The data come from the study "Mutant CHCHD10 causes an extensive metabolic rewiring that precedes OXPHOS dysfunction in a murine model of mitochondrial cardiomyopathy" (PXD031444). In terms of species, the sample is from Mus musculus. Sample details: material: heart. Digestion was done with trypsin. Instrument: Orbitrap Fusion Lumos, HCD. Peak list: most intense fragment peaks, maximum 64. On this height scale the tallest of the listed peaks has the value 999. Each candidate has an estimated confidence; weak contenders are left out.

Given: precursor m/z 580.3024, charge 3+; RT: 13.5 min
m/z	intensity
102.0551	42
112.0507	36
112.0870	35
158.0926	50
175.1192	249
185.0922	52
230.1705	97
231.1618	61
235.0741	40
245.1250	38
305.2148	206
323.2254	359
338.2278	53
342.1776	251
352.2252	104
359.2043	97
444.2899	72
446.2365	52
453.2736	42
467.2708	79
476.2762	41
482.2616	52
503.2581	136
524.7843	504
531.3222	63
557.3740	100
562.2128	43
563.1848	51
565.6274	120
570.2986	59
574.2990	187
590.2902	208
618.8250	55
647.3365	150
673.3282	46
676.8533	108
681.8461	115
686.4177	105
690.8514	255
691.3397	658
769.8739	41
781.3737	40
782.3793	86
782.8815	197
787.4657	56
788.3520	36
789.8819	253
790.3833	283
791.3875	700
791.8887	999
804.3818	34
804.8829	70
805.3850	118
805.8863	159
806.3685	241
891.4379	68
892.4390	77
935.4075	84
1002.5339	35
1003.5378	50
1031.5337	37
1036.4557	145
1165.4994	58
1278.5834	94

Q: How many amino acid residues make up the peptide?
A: Residue count: 13.

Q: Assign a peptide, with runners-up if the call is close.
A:
#1 [TMTpro]-RLETEDTSGSPSR [99%]

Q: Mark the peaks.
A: [(175.1192, "y_1 +R"), (359.2043, "y_3 +PS"), (446.2365, "y_4 +S"), (503.2581, "y_5 +G"), (590.2902, "y_6 +S"), (691.3397, "y_7 +T"), (806.3685, "y_8 +D"), (935.4075, "y_9 +E"), (1036.4557, "y_10 +T"), (1165.4994, "y_11 +E"), (1278.5834, "y_12 +L"), (231.1618, "b_1(2+) +[TMTpro]-R"), (352.2252, "b_3(2+) +LE"), (467.2708, "b_5(2+) +TE"), (524.7843, "b_6(2+) +D"), (618.8250, "b_8(2+) +TS"), (647.3365, "b_9(2+) +G"), (690.8514, "b_10(2+) +S"), (158.0926, "y_1-17"), (245.1250, "y_2-17"), (342.1776, "y_3-17"), (673.3282, "y_7-18"), (788.3520, "y_8-18"), (557.3740, "b_2-17"), (686.4177, "b_3-17"), (787.4657, "b_4-17"), (1031.5337, "b_6-17"), (681.8461, "b_10-18(2+)"), (574.2990, "p-18(3+)"), (185.0922, "int. SP"), (102.0551, "imm E"), (112.0870, "imm R-17"), (305.2148, "intact tag")]

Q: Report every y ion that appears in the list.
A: y1, y3, y4, y5, y6, y7, y8, y9, y10, y11 and y12.

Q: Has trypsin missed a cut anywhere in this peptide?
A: Missed cleavages: 1; C-terminal to R1.

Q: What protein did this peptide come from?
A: Lamin-B2 (Lmnb2, P21619), residues 418 to 430.

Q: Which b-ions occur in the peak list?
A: b1, b3, b5, b6, b8, b9 and b10.